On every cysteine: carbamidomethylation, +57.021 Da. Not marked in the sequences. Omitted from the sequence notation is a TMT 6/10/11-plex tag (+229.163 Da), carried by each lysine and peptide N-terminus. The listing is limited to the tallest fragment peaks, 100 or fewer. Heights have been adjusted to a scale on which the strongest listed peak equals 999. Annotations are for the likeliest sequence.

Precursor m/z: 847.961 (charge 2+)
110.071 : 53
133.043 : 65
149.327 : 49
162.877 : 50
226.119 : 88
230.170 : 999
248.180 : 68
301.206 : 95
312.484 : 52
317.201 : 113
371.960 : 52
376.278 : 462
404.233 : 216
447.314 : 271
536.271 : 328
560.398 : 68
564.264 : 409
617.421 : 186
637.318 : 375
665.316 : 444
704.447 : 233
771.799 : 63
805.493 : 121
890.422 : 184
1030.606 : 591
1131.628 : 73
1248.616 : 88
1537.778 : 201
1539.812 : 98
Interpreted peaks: 376.28 y1 +K | 447.31 y2 +A | 560.40 y3 +L | 617.42 y4 +G | 704.45 y5 +S | 805.49 y6 +T | 1030.61 y8 +PQ | 317.20 b1 +S | 404.23 b2 +S | 564.26 b3 +C | 665.32 b4 +T | 890.42 b6 +PQ | 1248.62 b10 | 536.27 a3 | 637.32 a4 | 226.12 int. PQ | 133.04 immonium C(cam) | 230.17 intact tag
Peptide: SSCTPQTSGLAK 99%
Formula: C65[13C]8H125N17[15N]2O24S
Theoretical neutral mass: 1693.9075 Da
Bond coverage: 10 of 11
Order not shown by the fragments: P5-Q6

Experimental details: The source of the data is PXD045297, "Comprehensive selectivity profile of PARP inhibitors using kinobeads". Sampled organism(s): Homo sapiens. Conditions of this sample: material: lysate mix of HEK293, K-562, HepG2 cells and placenta; method: kinobeads pull-down, TMT labelled. Digested with trypsin.